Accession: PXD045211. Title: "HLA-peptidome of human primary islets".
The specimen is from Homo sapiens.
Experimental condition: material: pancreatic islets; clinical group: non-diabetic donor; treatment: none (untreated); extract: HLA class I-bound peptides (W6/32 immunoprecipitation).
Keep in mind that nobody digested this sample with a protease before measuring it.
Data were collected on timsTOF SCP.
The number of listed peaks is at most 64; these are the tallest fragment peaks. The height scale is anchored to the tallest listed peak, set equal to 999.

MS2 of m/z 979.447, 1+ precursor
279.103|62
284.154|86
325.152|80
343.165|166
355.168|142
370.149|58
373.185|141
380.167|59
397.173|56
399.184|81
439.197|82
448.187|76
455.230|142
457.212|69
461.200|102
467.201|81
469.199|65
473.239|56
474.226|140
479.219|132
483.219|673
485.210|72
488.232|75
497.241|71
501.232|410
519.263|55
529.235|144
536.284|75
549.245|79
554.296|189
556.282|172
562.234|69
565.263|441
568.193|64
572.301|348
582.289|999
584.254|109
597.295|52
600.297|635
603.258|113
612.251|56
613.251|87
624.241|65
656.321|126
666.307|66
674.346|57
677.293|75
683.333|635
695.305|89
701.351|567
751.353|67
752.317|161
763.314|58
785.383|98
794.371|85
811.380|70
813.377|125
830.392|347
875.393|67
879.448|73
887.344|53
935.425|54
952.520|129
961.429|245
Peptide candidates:
* NLDGTVTEM | 0.85
* EKDQVTEM | 0.10
Modifications: none
Calculated monoisotopic mass: 978.4328 Da
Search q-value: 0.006
Taxon: Homo sapiens
Residues whose order the peaks leave open: N1-L2, G4-T5
Fragment assignments for the leading candidate:
- 582.289: b6-H2O
- 483.219: b5-H2O
- 600.297: b6
- 683.333: b7-H2O
- 701.351: b7
- 501.232: b5
- 572.301: a6
- 830.392: b8
- 961.429: prec-H2O
- 343.165: b3
- 752.317: y7
- 479.219: y4
- 279.103: y2
- 473.239: a5